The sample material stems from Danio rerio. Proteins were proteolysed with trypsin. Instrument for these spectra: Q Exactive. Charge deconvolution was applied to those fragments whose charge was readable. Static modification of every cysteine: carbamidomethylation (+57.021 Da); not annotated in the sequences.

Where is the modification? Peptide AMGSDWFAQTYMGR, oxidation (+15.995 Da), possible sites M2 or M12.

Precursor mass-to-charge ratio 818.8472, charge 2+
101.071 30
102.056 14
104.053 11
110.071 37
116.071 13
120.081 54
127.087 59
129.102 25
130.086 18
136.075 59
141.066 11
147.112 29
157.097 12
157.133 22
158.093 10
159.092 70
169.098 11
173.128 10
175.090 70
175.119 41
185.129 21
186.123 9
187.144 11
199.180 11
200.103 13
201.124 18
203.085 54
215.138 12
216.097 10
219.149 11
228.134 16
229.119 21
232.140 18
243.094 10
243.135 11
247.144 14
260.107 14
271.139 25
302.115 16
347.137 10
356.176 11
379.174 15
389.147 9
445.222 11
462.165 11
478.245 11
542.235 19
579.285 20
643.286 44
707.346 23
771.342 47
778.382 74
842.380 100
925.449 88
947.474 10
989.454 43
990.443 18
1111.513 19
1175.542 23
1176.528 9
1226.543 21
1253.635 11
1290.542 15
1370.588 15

The assignment to M12 agrees with b2 at 203.085, y6 at 771.342 and y7 at 842.380, while the assignment to M2 does not. Site: M12. Peptide: AMGSDWFAQTYM[Oxidation]GR.

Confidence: high, 99%
Assignments: 842.380 = y7, 925.449 = y8-CH4SO, 778.382 = y7-CH4SO, 175.090 = a2, 159.092 = imm W, 136.075 = imm Y, 203.085 = b2, 120.081 = imm F, 771.342 = y6, 643.286 = y5, 989.454 = y8, 175.119 = y1, 101.071 = imm Q, 1175.542 = y9, 707.346 = y6-CH4SO, 579.285 = y5-CH4SO, 542.235 = y4, 232.140 = y2, 302.115 = int DW, 379.174 = y3, 1290.542 = y10, 260.107 = b3, 200.103 = int AQ, 462.165 = b5, 104.053 = imm M, 158.093 = y1-NH3, 347.137 = b4, 389.147 = int SDW